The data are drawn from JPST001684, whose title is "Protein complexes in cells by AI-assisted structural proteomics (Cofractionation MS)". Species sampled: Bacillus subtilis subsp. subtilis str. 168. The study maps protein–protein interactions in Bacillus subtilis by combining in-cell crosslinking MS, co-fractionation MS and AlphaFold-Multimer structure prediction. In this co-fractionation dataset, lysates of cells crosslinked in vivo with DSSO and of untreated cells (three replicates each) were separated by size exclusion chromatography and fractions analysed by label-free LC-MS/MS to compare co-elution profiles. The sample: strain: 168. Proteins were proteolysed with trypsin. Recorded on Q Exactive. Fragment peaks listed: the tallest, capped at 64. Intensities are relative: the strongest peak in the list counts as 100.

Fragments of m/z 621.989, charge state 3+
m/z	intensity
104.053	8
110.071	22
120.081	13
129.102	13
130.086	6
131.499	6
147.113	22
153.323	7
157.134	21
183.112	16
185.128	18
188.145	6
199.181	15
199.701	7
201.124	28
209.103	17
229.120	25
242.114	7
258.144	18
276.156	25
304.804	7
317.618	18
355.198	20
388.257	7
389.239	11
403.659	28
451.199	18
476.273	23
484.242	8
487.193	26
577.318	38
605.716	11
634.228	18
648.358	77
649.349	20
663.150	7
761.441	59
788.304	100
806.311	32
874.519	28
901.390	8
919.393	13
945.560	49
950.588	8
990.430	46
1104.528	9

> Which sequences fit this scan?
HADYM(ox)ATLALIATSIEK
Confidence: 99%
Other possibilities: none close

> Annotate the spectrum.
- b7-H2O, 788.304
- y6, 648.358
- y7, 761.441
- y9, 945.560
- b9, 990.430
- y5, 577.318
- b7, 806.311
- y8, 874.519
- b7++, 403.659
- SI internal, 201.124
- b4, 487.193
- y2, 276.156
- y4, 476.273
- y1, 147.113
- imm H, 110.071
- LA-CO internal, 157.134
- y2-H2O, 258.144
- b5, 634.228
- b5++, 317.618
- LA internal, 185.128
- b8-H2O++, 451.199
- b2, 209.103
- SI-H2O internal, 183.112
- y1-H2O, 129.102
- b8, 919.393
- y3, 389.239
- b8-H2O, 901.390
- imm M, 104.053
- y1-NH3, 130.086

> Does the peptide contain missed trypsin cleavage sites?
Missed cleavages: none.